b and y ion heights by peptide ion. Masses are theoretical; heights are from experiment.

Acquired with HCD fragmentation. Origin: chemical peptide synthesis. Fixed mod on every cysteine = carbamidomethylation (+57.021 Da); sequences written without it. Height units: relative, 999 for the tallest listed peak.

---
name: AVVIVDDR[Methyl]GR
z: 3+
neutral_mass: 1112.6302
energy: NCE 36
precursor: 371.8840
peak_mz: [259.146, 201.632, 422.735, 472.270, 171.113, 366.193, 175.119, 232.140, 316.659, 402.257, 517.284, 632.311, 270.181, 731.379, 521.804]
h: [999, 589, 480, 380, 350, 320, 150, 130, 110, 60, 40, 30, 20, 20, 10]
ion: ["y4++", "y3++", "y7++", "y8++", "b2+", "y6++", "y1+", "y2+", "y5++", "y3+", "y4+", "y5+", "b3+", "y6+", "y9++"]

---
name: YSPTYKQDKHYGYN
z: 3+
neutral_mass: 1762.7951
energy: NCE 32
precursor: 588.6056
peak_mz: [757.357, 251.103, 800.873, 133.061, 708.831, 658.307, 653.268, 781.363, 516.209, 734.846, 296.124, 576.775, 1024.448, 624.804, 896.390, 1152.543, 1315.607, 353.146, 391.185, 449.203, 706.336, 816.378, 1416.654]
h: [999, 519, 250, 240, 240, 200, 130, 100, 90, 90, 80, 80, 70, 60, 60, 60, 40, 30, 20, 20, 20, 20, 20]
ion: ["y12++", "b2+", "y13++", "y1+", "y11++", "y10++", "y5+", "y6+", "y4+", "b12++", "y2+", "y9++", "y8+", "b10++", "y7+", "y9+", "y10+", "y3+", "y6++", "b4+", "b11++", "b13++", "y11+"]

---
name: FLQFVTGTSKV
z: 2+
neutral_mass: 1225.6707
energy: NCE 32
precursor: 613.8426
peak_mz: [838.467, 592.330, 966.525, 691.398, 389.218, 261.160, 491.282, 333.213, 246.181, 118.086, 536.287, 1079.609, 434.261, 483.766, 635.355, 736.403, 296.669]
h: [999, 939, 639, 599, 529, 480, 430, 240, 180, 110, 110, 110, 90, 30, 30, 30, 20]
ion: ["y8+", "y6+", "y9+", "y7+", "b3+", "b2+", "y5+", "y3+", "y2+", "y1+", "b4+", "y10+", "y4+", "y9++", "b5+", "b6+", "y6++"]

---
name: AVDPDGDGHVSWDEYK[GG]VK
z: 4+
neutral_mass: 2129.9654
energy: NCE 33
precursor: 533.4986
peak_mz: [171.113, 488.319, 1168.563, 874.897, 651.382, 895.452, 615.952, 286.140, 246.181, 147.113, 780.425, 817.384, 1081.531, 1267.632, 731.360, 923.424, 788.873, 634.320, 702.849, 654.294, 498.219]
h: [999, 689, 669, 639, 619, 549, 490, 410, 400, 390, 360, 330, 240, 150, 110, 100, 90, 70, 60, 50, 30]
ion: ["b2+", "y3+", "y8+", "y14++", "y4+", "y6+", "y15+++", "b3+", "y2+", "y1+", "y5+", "y13++", "y7+", "y9+", "y11++", "y15++", "y12++", "y9++", "y10++", "y16+++", "b5+"]

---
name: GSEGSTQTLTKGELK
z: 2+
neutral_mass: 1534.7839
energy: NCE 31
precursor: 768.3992
peak_mz: [889.535, 260.197, 631.851, 675.404, 446.261, 1118.642, 147.113, 1017.594, 574.356, 788.488, 696.372, 1276.602, 603.340, 1262.695, 145.061, 274.103, 1389.686, 331.125, 559.824, 1205.674, 418.157, 389.239, 962.443]
h: [999, 771, 746, 619, 569, 557, 519, 455, 443, 443, 417, 367, 266, 240, 202, 202, 190, 164, 164, 152, 101, 89, 89]
ion: ["y8+", "y2+", "y12++", "y6+", "y4+", "y10+", "y1+", "y9+", "y5+", "y7+", "y13++", "b13+", "y11++", "y12+", "b2+", "b3+", "b14+", "b4+", "y10++", "y11+", "b5+", "y3+", "b10+"]